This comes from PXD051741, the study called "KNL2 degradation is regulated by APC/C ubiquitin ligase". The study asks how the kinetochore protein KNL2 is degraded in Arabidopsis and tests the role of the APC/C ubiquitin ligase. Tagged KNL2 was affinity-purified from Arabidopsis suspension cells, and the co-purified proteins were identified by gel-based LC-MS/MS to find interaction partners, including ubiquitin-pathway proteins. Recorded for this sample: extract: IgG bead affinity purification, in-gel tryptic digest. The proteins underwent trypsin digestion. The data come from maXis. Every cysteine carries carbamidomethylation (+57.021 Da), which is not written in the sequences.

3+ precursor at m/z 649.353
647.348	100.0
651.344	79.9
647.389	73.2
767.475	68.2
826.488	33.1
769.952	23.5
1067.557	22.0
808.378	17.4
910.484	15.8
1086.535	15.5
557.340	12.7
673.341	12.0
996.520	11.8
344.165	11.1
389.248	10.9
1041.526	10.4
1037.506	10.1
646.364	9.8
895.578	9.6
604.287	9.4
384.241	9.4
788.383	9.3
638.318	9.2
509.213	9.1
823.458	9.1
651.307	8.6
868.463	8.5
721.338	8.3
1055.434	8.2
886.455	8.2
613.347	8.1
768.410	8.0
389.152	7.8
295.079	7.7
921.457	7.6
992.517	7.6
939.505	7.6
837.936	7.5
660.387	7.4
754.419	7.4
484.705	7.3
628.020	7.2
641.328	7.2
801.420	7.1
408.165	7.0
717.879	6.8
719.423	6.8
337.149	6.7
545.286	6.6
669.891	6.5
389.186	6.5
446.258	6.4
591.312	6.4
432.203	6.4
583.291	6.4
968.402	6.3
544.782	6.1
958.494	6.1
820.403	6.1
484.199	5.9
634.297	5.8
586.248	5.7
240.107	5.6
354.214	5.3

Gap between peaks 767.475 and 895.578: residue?
Observed difference: 128.103. Matching residue: lysine (K). Residue mass: 128.095.

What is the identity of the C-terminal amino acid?
R = arginine.

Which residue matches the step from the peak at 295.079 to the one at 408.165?
The distance between the peaks is 113.086, which fits the residue mass of leucine or isoleucine (L/I), 113.084.

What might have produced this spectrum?
1. M(ox)M(ox)LTVDQSLKPISVPVR	99%

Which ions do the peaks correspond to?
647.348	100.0 ?
651.344	79.9 ?
647.389	73.2 ?
767.475	68.2 y7
826.488	33.1 y15²⁺
769.952	23.5 y14²⁺
1067.557	22.0 ?
808.378	17.4 ?
910.484	15.8 ?
1086.535	15.5 ?
557.340	12.7 y5
673.341	12.0 ?
996.520	11.8 ?
344.165	11.1 b3-CH4SO
389.248	10.9 ?
1041.526	10.4 ?
1037.506	10.1 ?
646.364	9.8 ?
895.578	9.6 y8
604.287	9.4 ?
384.241	9.4 y7²⁺
788.383	9.3 ?
638.318	9.2 ?
509.213	9.1 b4
823.458	9.1 ?
651.307	8.6 ?
868.463	8.5 ?
721.338	8.3 ?
1055.434	8.2 ?
886.455	8.2 b16²⁺
613.347	8.1 ?
768.410	8.0 ?
389.152	7.8 ?
295.079	7.7 b2
921.457	7.6 ?
992.517	7.6 ?
939.505	7.6 ?
837.936	7.5 ?
660.387	7.4 ?
754.419	7.4 ?
484.705	7.3 ?
628.020	7.2 precursor-CH4SO³⁺
641.328	7.2 ?
801.420	7.1 ?
408.165	7.0 b3
717.879	6.8 ?
719.423	6.8 y13²⁺
337.149	6.7 ?
545.286	6.6 ?
669.891	6.5 y12²⁺
389.186	6.5 ?
446.258	6.4 ?
591.312	6.4 ?
432.203	6.4 ?
583.291	6.4 ?
968.402	6.3 ?
544.782	6.1 ?
958.494	6.1 ?
820.403	6.1 ?
484.199	5.9 ?
634.297	5.8 ?
586.248	5.7 ?
240.107	5.6 ?
354.214	5.3 y3-NH3